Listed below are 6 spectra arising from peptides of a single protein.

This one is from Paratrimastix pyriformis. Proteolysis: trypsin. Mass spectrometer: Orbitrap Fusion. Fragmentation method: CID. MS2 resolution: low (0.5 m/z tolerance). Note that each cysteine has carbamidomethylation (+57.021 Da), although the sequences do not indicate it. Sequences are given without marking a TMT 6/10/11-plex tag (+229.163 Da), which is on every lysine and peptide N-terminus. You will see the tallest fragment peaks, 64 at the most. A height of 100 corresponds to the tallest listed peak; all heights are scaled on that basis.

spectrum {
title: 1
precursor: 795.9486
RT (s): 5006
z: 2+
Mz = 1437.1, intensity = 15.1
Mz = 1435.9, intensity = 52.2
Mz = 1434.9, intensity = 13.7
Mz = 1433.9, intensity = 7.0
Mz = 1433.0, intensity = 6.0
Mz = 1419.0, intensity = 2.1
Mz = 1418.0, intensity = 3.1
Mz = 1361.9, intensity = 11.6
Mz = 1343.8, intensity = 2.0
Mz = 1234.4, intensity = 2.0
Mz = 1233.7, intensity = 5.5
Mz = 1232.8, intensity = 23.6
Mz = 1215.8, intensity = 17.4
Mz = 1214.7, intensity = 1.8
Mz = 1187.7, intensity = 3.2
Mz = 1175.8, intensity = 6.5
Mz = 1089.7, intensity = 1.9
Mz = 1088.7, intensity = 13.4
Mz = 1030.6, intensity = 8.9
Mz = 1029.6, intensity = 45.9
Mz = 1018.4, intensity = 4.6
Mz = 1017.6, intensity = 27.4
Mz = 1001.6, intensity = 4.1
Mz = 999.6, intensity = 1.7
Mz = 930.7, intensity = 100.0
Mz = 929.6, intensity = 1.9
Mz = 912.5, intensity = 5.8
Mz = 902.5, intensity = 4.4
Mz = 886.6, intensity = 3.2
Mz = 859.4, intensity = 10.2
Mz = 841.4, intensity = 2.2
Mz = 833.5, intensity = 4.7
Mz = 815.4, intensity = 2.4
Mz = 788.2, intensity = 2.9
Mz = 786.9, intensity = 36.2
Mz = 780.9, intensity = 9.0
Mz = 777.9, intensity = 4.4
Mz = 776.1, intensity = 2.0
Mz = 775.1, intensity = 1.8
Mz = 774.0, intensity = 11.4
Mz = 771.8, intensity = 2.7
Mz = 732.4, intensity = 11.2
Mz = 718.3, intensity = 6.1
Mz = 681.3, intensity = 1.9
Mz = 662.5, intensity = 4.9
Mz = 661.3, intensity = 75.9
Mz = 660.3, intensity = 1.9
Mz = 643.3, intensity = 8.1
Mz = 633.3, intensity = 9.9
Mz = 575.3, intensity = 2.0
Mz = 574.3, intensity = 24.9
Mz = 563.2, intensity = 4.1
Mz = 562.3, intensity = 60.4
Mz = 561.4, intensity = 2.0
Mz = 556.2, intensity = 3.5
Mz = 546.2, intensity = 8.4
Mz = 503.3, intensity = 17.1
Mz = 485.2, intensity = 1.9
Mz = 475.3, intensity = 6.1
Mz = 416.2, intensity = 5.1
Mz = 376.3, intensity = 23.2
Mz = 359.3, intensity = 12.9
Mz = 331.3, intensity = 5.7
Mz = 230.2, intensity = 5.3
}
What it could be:
1. EGSASPTAVWK - confident
Assignments:
- 331.3: a1
- 359.3: b1 or y1-NH3
- 376.3: y1
- 416.2: b2
- 475.3: a3
- 485.2: b3-H2O
- 503.3: b3
- 546.2: a4
- 556.2: b4-H2O
- 562.3: y2
- 563.2: y2 M+1
- 574.3: b4
- 575.3: b4 M+1
- 633.3: a5
- 643.3: b5-H2O
- 661.3: b5
- 662.5: b5 M+1
- 732.4: y4
- 786.9: parent-H2O++
- 833.5: y5
- 841.4: b7-H2O
- 859.4: b7
- 902.5: a8
- 930.7: y6
- 999.6: y7-H2O
- 1001.6: a9
- 1017.6: y7
- 1029.6: b9
- 1030.6: b9 M+1
- 1088.7: y8
- 1089.7: y8 M+1
- 1187.7: a10
- 1214.7: y10-H2O
- 1215.8: b10 or y10-NH3
- 1232.8: y10
- 1233.7: y10 M+1

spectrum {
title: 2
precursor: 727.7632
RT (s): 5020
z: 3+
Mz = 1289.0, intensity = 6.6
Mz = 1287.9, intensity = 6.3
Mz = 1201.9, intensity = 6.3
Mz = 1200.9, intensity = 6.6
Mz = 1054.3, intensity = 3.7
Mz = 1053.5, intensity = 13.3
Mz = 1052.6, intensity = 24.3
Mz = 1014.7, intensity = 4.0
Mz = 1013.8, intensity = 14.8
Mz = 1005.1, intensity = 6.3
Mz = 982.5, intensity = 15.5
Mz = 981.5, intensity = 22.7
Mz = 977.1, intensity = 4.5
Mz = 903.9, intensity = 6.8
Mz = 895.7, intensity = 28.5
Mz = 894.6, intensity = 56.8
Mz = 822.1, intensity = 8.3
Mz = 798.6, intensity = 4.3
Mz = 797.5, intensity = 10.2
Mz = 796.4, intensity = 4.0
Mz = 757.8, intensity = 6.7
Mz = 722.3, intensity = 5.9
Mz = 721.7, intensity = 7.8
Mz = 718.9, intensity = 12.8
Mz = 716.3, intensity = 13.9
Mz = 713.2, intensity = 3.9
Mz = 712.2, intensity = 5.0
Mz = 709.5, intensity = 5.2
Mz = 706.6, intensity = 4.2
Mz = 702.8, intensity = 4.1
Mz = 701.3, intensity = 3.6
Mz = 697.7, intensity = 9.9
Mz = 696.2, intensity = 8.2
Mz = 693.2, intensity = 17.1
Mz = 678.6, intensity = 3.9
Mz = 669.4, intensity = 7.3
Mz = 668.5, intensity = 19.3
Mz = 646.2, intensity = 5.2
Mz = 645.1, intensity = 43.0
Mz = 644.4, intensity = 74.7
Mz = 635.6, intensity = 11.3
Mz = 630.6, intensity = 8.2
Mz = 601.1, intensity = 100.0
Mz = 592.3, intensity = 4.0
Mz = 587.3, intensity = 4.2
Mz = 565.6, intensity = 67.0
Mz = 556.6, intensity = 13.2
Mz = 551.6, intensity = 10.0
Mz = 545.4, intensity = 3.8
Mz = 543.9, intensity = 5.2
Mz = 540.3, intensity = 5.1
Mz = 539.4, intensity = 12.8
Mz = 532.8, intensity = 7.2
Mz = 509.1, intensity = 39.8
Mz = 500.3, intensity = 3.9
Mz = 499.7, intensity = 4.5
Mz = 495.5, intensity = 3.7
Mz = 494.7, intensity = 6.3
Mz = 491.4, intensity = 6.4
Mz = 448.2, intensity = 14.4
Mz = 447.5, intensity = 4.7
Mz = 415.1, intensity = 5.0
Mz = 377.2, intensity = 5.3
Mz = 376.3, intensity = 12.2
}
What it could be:
1. KLGASTIASPEEYK - confident
Assignments:
- 376.3: y1
- 491.4: y6++
- 509.1: b6++
- 539.4: y2
- 540.3: y2 M+1
- 556.6: b7-H2O++
- 565.6: b7++
- 587.3: b1
- 601.1: b8++
- 635.6: b9-H2O++
- 644.4: b9++
- 668.5: y3
- 669.4: y3 M+1
- 693.2: b10++
- 797.5: y4
- 798.6: y4 M+1
- 822.1: b12++
- 894.6: y5
- 895.7: y5 M+1
- 981.5: y6
- 982.5: y6 M+1
- 1052.6: y7
- 1053.5: y7 M+1
- 1200.9: b8
- 1201.9: b8 M+1
- 1287.9: b9

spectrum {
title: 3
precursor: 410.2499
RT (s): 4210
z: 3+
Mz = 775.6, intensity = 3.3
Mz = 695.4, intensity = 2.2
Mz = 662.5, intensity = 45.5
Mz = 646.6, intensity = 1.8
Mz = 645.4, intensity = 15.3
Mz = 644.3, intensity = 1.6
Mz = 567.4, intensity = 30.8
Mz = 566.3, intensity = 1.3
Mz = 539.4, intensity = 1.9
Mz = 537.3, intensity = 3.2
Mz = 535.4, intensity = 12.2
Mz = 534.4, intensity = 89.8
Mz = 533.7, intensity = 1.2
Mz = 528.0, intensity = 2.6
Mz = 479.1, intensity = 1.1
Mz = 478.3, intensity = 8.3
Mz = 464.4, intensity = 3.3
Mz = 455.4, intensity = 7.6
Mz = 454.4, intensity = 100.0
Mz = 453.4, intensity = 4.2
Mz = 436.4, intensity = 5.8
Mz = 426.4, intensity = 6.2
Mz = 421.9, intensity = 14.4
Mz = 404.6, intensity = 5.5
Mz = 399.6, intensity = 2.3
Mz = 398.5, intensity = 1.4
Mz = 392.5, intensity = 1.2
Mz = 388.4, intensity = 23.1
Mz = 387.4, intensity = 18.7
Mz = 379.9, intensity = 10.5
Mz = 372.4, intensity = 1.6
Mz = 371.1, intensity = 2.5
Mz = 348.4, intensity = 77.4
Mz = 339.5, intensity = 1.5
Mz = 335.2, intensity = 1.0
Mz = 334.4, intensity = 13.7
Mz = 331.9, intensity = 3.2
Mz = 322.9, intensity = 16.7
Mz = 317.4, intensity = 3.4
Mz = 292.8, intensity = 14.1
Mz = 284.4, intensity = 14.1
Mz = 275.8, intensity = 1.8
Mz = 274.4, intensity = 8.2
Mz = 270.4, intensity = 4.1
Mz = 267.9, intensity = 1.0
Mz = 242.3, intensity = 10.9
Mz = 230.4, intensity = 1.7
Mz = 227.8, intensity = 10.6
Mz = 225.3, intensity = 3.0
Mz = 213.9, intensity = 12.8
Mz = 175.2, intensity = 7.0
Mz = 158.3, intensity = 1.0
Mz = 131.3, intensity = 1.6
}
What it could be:
1. SHLQFLVR - confident
Assignments:
- 175.2: y1
- 227.8: b2++
- 274.4: y2
- 284.4: b3++
- 317.4: b1
- 331.9: y5++
- 348.4: b4++
- 387.4: y3
- 388.4: y6++
- 421.9: b5++
- 426.4: a2
- 436.4: b2-H2O
- 454.4: b2
- 455.4: b2 M+1
- 478.3: b6++
- 528.0: b7++
- 534.4: y4
- 535.4: y4 M+1
- 567.4: b3
- 662.5: y5
- 695.4: b4
- 775.6: y6

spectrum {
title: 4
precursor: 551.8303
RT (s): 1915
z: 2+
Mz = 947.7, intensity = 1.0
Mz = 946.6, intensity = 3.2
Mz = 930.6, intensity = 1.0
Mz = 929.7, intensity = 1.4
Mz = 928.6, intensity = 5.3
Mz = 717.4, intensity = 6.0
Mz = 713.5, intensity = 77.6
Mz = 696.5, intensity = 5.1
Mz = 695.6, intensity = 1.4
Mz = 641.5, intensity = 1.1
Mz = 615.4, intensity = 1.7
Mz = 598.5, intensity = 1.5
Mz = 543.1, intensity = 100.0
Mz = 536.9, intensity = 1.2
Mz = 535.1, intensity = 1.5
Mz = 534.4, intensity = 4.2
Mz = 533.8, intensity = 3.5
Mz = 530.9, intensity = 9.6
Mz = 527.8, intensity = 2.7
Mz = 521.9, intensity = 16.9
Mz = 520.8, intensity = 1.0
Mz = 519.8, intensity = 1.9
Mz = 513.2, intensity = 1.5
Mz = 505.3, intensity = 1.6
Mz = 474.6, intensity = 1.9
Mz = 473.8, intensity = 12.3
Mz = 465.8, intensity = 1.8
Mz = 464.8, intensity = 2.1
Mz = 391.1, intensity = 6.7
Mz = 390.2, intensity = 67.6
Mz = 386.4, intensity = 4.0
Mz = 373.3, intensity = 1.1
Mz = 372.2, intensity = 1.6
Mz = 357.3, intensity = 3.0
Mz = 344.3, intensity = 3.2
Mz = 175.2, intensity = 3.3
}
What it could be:
1. RLVDSQR - probable
Assignments:
- 175.2: y1
- 357.3: b4++
- 386.4: b1
- 390.2: y3
- 391.1: y3 M+1
- 464.8: b6++
- 543.1: parent-H2O++
- 598.5: b3
- 696.5: b4-NH3
- 713.5: b4
- 717.4: y6
- 928.6: b6
- 929.7: b6 M+1

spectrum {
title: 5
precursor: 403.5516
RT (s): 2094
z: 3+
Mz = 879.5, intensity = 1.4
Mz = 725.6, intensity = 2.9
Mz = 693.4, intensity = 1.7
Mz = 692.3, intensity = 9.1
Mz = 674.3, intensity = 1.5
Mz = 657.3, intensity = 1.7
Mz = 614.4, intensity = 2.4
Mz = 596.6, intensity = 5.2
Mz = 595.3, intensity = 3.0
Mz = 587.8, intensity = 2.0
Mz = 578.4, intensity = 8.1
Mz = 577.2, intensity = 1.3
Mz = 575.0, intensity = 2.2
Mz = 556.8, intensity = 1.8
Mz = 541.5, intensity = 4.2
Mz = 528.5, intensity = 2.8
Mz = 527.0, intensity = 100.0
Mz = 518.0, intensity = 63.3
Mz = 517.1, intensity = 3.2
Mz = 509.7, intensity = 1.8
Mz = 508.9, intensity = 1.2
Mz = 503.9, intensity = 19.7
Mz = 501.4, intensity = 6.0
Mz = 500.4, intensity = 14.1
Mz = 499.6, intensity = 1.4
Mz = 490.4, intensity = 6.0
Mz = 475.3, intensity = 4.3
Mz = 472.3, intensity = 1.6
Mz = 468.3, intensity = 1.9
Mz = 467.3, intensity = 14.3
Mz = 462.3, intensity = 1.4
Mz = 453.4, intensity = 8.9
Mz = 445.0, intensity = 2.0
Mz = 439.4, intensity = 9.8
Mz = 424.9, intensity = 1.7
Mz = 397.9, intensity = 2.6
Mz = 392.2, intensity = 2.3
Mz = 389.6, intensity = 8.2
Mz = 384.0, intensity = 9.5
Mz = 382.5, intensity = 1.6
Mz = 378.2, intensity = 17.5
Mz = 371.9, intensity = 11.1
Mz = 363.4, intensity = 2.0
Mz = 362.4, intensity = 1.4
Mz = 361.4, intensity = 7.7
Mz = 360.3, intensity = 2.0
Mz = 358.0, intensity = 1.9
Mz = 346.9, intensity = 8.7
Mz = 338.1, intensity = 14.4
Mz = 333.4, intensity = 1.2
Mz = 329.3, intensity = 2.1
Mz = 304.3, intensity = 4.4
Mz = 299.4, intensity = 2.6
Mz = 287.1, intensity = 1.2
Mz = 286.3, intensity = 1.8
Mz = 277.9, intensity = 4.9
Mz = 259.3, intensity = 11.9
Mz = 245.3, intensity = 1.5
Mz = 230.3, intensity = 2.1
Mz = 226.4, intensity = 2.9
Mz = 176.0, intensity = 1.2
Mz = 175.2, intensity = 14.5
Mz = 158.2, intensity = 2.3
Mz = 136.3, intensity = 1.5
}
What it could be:
1. MRPQYER - confident
Assignments:
- 158.2: y1-NH3
- 175.2: y1
- 259.3: b2++
- 304.3: y2
- 346.9: y5++
- 361.4: b1
- 362.4: b1 M+1
- 371.9: b4++
- 397.9: parent-H2O+++
- 453.4: b5++
- 467.3: y3
- 468.3: y3 M+1
- 500.4: b2-NH3
- 501.4: b2-NH3 M+1
- 518.0: b6++
- 578.4: y4-NH3
- 595.3: y4
- 614.4: b3
- 692.3: y5
- 693.4: y5 M+1

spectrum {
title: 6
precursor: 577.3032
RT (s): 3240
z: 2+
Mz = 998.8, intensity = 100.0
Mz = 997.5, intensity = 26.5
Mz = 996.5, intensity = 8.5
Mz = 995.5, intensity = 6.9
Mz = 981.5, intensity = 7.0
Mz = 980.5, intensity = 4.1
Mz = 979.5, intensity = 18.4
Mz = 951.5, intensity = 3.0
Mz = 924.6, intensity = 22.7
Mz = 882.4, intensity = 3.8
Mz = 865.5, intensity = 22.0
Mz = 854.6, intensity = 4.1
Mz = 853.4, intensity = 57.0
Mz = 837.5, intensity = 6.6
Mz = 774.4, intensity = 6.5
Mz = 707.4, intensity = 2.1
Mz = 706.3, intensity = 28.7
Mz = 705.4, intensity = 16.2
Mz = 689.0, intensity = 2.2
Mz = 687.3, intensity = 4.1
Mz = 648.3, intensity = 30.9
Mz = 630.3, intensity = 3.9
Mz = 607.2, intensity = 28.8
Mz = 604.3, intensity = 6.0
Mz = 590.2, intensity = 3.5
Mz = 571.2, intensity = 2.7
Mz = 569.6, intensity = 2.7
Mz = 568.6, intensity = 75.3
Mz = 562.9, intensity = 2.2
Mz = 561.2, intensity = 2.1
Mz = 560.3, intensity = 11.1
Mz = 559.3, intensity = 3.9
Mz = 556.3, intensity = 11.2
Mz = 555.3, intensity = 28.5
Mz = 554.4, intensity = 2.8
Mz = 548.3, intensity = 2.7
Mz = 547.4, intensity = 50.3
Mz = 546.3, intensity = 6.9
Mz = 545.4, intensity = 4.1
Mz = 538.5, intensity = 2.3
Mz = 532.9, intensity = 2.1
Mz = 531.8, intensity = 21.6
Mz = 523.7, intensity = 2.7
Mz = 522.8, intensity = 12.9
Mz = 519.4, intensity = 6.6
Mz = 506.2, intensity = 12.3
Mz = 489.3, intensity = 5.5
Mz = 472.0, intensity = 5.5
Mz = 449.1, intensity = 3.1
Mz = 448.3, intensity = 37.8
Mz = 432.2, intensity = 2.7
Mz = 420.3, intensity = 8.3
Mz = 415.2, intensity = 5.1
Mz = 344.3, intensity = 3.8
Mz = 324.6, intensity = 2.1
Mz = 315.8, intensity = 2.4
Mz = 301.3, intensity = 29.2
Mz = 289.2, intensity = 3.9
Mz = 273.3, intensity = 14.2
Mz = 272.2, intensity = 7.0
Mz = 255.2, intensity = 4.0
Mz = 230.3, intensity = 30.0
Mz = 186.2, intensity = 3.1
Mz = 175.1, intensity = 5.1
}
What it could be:
1. AFVTGCNR - confident
Assignments:
- 175.1: y1
- 272.2: y2-NH3
- 273.3: a1
- 289.2: y2
- 301.3: b1
- 420.3: a2
- 432.2: y3-NH3
- 448.3: b2
- 449.1: y3
- 489.3: y4-NH3
- 506.2: y4
- 519.4: a3
- 547.4: b3
- 548.3: b3 M+1
- 568.6: parent-H2O++
- 590.2: y5-NH3
- 607.2: y5
- 630.3: b4-H2O
- 648.3: b4
- 705.4: b5
- 706.3: y6
- 707.4: y6 M+1
- 853.4: y7
- 854.6: y7 M+1
- 865.5: b6
- 951.5: a7
- 979.5: b7
- 980.5: b7 M+1

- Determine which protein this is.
  Ankyrin repeat protein (PAPYR_10338, A0ABQ8U654).